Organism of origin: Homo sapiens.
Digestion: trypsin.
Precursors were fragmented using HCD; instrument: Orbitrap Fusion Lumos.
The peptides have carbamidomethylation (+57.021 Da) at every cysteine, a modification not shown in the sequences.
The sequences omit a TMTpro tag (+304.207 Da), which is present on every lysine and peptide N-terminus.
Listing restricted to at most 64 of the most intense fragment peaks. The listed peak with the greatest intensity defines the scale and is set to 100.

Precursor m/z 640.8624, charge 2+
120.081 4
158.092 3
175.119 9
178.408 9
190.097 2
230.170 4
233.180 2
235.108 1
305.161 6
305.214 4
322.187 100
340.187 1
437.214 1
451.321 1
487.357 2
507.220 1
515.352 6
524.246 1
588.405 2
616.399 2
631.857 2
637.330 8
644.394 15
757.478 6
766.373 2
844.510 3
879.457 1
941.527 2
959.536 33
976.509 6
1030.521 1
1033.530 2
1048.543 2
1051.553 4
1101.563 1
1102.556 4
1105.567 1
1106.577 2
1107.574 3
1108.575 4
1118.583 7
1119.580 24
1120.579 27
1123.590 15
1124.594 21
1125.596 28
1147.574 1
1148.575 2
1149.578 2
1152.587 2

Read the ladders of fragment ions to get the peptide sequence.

Converting the precursor at m/z 640.8624 (2+) to neutral mass gives 1279.710 Da.

y series, reading in from the C-terminus, initial value water plus a proton (19.018):
y1 175.119: +156.101 = R
y2 322.187: +147.068 = F
y3 437.214: +115.027 = D
y4 524.246: +87.032 = S
y5 637.330: +113.084 = L/I
y6 766.373: +129.043 = E
y7 879.457: +113.084 = L/I
From the final y ion to the whole peptide (MH+): 401.26 = P with the terminal +304.21

The b ions, taken from the N-terminus, build up from a proton (1.007):
b2 515.352: +514.345 = a gap, perhaps L/I + P, after taking off the terminal +304.21
b3 644.394: +129.042 = E
b4 757.478: +113.084 = L/I
b5 844.510: +87.032 = S
b6 959.536: +115.026 = D
The gap from the last b ion to the whole peptide (MH+, less water) is 303.17, which corresponds to a gap, perhaps F + R

Answer: the peptide is PLELSDFR, with calculated mass 1279.710 Da. The ladders do not distinguish L from I.

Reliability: secure
Interpreted peaks: y2 at 322.19; b6 at 959.54; b3 at 644.39; y1 at 175.12; y5 at 637.33; y2-NH3 at 305.16; b4 at 757.48; b2 at 515.35; intact tag at 305.21; imm F at 120.08; b5 at 844.51; y1-NH3 at 158.09; y6 at 766.37; b6-H2O at 941.53; a2 at 487.36; p-H2O^2+ at 631.86; a3 at 616.40; y7 at 879.46; y3 at 437.21; y4 at 524.25; y4-NH3 at 507.22